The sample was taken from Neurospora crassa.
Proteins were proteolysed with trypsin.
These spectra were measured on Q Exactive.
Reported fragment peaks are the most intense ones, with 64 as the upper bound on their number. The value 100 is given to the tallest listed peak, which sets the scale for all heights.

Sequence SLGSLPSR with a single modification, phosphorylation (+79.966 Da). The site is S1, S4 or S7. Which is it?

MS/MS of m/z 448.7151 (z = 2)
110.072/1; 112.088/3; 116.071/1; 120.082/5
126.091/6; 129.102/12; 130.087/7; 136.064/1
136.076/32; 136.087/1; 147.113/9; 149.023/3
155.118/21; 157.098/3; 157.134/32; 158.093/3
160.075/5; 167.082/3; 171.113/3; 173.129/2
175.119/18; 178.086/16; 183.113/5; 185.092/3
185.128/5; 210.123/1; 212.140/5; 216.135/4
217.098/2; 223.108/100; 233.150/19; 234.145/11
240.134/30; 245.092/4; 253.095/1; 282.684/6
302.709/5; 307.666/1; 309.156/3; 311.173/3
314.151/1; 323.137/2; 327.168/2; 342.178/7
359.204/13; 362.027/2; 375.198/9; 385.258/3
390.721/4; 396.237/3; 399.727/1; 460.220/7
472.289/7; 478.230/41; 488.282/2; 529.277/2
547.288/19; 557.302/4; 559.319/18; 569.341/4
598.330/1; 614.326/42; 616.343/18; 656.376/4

S1 bears the modification, and the peptide is S[Phospho]LGSLPSR. The evidence from y5 at 559.319 and y6 at 616.343 fits S1 and not S4. Take y3 at 359.204, y5 at 559.319 and y6 at 616.343: this evidence fits S1 and not S7.

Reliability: confident
Peak identities: [(112.088, "immonium R-NH3"), (158.093, "y1-NH3"), (175.119, "y1"), (183.113, "b2-H3PO4"), (240.134, "b3-H3PO4"), (253.095, "a2"), (327.168, "b4-H3PO4"), (342.178, "y3-NH3"), (359.204, "y3"), (399.727, "p-H3PO4(2+)"), (472.289, "y4"), (559.319, "y5"), (598.330, "y6-H2O"), (616.343, "y6")]